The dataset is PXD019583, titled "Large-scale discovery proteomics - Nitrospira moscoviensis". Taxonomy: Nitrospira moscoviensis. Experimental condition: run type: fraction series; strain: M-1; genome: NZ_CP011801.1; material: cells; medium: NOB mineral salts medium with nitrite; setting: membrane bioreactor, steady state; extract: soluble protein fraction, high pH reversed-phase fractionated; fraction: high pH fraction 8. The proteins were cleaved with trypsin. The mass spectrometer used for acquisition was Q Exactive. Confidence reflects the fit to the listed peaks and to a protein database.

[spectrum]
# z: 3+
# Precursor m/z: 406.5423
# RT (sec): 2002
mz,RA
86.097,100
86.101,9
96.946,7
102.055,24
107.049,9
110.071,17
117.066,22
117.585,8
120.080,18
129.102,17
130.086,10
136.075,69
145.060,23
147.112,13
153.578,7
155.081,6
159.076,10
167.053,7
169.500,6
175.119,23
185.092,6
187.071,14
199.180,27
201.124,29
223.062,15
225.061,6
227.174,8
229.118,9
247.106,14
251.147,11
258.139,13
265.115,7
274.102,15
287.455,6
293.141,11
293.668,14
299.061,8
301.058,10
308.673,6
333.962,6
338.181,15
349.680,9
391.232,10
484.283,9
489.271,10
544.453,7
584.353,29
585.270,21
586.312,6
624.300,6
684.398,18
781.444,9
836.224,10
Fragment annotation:
| m/z | ion |
|---|---|
| 147.112 | y1+ +K |
| 484.283 | y4+ +SHL |
| 684.398 | y6+ +SL |
| 781.444 | y7+ +P |
| 391.232 | y7++ |
| 145.060 | b2+ +SG |
| 274.102 | b3+ +E |
| 129.102 | y1-H2O+ |
| 130.086 | y1-NH3+ |
| 117.066 | a2+ |
| 338.181 | LSH internal |
| 86.097 | immonium L/I |
| 102.055 | immonium E |
| 110.071 | immonium H |
| 136.075 | immonium Y |
Candidate: SGEYPSLSHLK, 0.99
Chemical formula: C54H84N14O18
Intensity explained: 46%
Bonds covered: 6 of 10
From protein: Glycogen synthase (glgA, A0A0K2GFS6)
Residues: 165-175
Protein's organism: Nitrospira moscoviensis
Order not shown by the fragments: S1-G2, S6-L7, S8-L10